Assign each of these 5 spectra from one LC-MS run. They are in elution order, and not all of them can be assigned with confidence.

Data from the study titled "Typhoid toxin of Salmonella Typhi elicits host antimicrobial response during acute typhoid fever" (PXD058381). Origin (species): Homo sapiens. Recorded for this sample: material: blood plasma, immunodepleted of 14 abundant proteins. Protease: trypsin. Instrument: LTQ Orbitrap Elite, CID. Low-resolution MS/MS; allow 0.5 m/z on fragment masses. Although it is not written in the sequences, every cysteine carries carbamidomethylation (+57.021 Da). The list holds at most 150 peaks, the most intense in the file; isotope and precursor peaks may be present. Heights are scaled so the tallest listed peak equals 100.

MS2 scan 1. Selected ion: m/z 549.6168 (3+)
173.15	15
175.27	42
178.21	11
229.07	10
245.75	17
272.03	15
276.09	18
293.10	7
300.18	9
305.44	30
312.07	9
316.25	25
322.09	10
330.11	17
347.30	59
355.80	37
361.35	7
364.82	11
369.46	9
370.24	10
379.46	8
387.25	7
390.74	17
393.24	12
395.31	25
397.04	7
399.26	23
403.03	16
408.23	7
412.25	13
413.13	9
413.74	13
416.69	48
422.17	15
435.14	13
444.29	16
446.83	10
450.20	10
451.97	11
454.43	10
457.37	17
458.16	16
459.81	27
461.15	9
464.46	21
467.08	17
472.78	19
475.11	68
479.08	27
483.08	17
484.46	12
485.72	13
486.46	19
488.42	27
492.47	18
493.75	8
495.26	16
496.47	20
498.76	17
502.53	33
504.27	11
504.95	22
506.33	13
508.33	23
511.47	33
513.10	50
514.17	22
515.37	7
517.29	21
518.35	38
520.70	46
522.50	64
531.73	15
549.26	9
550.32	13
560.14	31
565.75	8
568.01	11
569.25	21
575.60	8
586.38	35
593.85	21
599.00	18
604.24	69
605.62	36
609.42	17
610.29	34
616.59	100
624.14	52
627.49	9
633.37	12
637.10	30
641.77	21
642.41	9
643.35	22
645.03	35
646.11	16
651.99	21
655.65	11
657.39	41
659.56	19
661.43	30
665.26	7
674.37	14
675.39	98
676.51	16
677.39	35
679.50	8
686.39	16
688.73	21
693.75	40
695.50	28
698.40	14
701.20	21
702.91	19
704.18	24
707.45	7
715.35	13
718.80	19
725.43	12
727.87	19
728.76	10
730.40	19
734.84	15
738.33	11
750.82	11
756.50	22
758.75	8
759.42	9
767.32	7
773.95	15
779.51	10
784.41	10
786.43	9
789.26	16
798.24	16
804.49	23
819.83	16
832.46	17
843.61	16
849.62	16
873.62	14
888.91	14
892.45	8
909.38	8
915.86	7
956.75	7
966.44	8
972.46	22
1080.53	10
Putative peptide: no peptide assigned

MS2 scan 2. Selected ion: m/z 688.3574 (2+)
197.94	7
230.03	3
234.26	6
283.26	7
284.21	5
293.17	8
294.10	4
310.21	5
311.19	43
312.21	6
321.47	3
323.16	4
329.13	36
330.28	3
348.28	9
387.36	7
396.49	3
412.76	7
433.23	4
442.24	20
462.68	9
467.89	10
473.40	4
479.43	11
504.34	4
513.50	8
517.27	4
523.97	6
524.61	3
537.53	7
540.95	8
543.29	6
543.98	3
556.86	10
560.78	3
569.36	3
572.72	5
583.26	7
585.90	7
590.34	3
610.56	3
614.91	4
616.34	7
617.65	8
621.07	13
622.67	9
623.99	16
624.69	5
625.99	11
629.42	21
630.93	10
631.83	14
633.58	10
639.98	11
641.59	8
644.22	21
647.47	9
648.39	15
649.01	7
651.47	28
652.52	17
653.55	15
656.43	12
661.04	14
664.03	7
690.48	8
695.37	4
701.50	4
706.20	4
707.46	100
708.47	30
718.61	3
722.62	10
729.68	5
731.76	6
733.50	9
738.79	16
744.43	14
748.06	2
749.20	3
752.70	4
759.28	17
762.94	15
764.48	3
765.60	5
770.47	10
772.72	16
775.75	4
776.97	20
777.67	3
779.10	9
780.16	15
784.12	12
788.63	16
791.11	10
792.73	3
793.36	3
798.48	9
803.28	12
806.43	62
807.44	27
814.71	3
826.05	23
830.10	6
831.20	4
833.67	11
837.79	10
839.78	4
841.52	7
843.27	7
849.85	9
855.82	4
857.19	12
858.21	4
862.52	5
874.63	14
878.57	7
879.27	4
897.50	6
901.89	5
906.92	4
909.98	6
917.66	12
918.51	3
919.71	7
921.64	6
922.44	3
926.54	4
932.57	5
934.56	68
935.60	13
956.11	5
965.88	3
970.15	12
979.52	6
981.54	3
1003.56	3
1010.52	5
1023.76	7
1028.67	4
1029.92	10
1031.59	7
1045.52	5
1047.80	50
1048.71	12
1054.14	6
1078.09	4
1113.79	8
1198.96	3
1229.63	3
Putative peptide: (fo)-NSVIKVPMMNSK 85% / something unlisted 15%
Interpreted peaks: 234.26 is y2 +SK; 348.28 is y3 +N; 707.46 is y6 +PMM; 806.43 is y7 +V; 934.56 is y8 +K; 467.89 is y8 2+; 1047.80 is y9 +I; 230.03 is b2 +(fo)-NS; 329.13 is b3 +V; 442.24 is b4 +I; 897.50 is b8; 1028.67 is b9 +M; 1229.63 is b11 +NS; 311.19 is b3-H2O; 651.47 is b6-H2O; 1010.52 is b9-H2O; 708.47 is y6 13C; 807.44 is y7 13C; 935.60 is y8 13C; 1048.71 is y9 13C

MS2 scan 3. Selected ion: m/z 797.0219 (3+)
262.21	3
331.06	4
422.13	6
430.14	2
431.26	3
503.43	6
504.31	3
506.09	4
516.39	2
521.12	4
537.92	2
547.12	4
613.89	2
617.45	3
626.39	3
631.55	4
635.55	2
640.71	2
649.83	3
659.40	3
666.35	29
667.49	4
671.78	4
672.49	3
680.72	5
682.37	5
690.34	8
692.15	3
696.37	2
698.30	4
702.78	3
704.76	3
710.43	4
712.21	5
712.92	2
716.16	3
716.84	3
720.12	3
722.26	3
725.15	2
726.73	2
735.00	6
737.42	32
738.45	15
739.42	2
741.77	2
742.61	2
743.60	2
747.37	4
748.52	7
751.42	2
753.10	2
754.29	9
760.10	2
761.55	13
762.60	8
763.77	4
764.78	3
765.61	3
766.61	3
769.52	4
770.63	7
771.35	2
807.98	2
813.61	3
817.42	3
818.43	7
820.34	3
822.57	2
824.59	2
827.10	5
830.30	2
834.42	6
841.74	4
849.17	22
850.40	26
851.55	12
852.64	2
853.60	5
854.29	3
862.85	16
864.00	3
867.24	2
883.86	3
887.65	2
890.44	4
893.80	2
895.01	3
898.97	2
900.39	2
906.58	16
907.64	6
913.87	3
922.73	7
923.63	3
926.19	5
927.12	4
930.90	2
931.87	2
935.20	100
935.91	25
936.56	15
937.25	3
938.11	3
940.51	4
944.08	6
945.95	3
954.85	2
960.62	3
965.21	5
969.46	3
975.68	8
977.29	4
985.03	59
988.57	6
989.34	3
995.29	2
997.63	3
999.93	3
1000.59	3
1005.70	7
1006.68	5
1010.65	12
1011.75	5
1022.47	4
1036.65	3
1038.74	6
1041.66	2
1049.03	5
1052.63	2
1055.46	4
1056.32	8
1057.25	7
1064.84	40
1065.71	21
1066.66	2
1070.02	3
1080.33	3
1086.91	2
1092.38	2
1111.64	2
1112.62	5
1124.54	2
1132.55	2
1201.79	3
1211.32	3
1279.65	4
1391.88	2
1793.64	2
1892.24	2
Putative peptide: CTCVGN(deam)GRGEWTCIAYSQLR 60% / something unlisted 40%
Interpreted peaks: 666.35 is y5; 737.42 is y6 +A; 850.40 is y7 +I; 1010.65 is y8 +C; 1111.64 is y9 +T; 849.17 is y14 2+; 906.58 is y15 2+ +N(deam); 935.20 is y16 2+ +G; 1064.84 is y18 2+ +CV; 262.21 is b2 +CT; 422.13 is b3 +C; 521.12 is b4 +V; 1092.38 is b10; 690.34 is b12 2+ +WT; 862.85 is b15 2+ +CIA; 1056.32 is y18-NH3 2+; 761.55 is b13-H2O 2+; 667.49 is y5 13C; 738.45 is y6 13C; 851.55 is y7 13C; 1011.75 is y8 13C

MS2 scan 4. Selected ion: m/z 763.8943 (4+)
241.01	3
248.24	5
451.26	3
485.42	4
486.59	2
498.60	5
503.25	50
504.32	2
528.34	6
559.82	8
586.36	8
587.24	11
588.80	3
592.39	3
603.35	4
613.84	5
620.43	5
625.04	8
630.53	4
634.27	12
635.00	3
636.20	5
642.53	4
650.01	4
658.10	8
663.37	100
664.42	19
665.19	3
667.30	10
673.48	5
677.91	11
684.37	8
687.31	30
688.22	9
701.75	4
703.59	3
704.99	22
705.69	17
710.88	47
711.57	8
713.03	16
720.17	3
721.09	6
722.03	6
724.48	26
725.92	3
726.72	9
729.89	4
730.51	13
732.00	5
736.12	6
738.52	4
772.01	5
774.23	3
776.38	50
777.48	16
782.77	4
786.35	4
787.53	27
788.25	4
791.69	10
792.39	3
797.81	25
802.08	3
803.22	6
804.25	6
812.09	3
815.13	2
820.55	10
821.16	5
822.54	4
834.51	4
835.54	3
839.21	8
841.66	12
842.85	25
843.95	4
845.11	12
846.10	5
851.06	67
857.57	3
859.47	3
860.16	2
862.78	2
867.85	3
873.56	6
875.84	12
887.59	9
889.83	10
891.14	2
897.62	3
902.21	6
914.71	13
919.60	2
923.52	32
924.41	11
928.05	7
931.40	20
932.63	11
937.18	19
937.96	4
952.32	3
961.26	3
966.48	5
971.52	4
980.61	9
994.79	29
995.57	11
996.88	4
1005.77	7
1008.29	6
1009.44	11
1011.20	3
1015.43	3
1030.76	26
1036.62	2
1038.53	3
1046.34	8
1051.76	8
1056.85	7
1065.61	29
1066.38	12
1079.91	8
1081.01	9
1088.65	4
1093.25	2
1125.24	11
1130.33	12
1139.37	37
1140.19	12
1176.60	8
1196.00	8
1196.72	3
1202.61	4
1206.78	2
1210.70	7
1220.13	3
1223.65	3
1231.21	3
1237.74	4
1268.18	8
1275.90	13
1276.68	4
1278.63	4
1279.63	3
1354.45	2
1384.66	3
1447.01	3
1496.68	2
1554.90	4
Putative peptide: (fo)-RLEKEVGTPHGIILDSVDAAFICPGSSR 60% / RLEK(fo)EVGTPHGIILDSVDAAFICPGSSR 10% / something unlisted 30%
Interpreted peaks (first sequence): 503.25 is y5; 663.37 is y6 +C; 776.38 is y7 +I; 923.52 is y8 +F; 1065.61 is y10 +AA; 684.37 is b5; 1038.53 is b9; 887.59 is b16 2+; 937.18 is b17 2+ +V; 994.79 is b18 2+ +D; 687.31 is b19 3+ +A; 710.88 is b20 3+ +A; 1139.37 is b21 2+ +F; 1196.00 is b22 2+ +I; 1275.90 is b23 2+ +C; 851.06 is b23 3+; 822.54 is b7-H2O; 1130.33 is b21-H2O 2+; 704.99 is y20 3+ or b20-H2O 3+; 797.81 is y15 2+ or b22 3+; 504.32 is y5 13C; 664.42 is y6 13C; 777.48 is y7 13C; 924.41 is y8 13C

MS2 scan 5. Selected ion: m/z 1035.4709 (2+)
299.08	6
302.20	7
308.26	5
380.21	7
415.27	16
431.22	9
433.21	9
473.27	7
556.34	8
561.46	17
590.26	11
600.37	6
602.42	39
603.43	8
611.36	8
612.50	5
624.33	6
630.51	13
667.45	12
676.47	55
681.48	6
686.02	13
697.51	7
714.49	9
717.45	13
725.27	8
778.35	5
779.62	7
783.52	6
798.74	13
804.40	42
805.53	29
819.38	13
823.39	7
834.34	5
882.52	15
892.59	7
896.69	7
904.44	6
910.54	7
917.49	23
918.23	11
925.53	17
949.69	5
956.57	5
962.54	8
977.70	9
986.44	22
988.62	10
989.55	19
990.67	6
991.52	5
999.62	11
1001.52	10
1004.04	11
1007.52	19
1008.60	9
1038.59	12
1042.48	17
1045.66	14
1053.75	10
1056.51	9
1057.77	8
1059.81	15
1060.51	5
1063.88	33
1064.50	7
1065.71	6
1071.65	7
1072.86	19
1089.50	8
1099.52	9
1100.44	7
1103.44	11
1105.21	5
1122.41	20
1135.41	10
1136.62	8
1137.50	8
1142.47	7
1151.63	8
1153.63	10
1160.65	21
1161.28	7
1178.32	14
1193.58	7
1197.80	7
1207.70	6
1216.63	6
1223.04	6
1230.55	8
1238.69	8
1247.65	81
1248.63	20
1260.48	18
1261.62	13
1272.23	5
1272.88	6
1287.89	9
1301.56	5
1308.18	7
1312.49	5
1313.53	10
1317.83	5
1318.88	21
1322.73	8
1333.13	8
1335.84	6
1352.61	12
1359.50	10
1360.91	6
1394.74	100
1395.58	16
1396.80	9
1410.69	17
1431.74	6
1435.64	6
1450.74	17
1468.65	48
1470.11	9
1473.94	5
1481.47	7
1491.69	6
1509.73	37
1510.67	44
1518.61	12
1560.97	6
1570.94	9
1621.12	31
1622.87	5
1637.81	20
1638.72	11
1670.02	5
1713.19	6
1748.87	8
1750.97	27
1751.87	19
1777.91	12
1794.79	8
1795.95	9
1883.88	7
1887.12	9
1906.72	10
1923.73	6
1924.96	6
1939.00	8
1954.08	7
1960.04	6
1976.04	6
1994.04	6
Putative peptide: (fo)-YKLQDFSDQLSDYYEK 80% / YK(fo)LQDFSDQLSDYYEK 10%
Interpreted peaks (first sequence): 602.42 is y4; 717.45 is y5 +D; 804.40 is y6 +S; 917.49 is y7 +L; 1045.66 is y8 +Q; 1160.65 is y9 +D; 1247.65 is y10 +S; 1394.74 is y11 +F; 1509.73 is y12 +D; 1637.81 is y13 +Q; 819.38 is y13 2+; 1750.97 is y14 +L; 433.21 is b3 +(fo)-YKL; 561.46 is b4 +Q; 676.47 is b5 +D; 823.39 is b6 +F; 910.54 is b7 +S; 1153.63 is b9 +DQ; 1468.65 is b12 +LSD; 1794.79 is b14 +YY; 1491.69 is y12-H2O; 302.20 is b2-H2O; 415.27 is b3-H2O; 892.59 is b7-H2O; 1007.52 is b8-H2O; 1335.84 is b11-H2O; 1450.74 is b12-H2O; 1777.91 is b14-NH3; 882.52 is a7; 1238.69 is a10; 603.43 is y4 13C; 1008.60 is b8-H2O 13C; 1248.63 is y10 13C; 1395.58 is y11 13C; 1510.67 is y12 13C; 1638.72 is y13 13C; 1751.87 is y14 13C; 1795.95 is b14 13C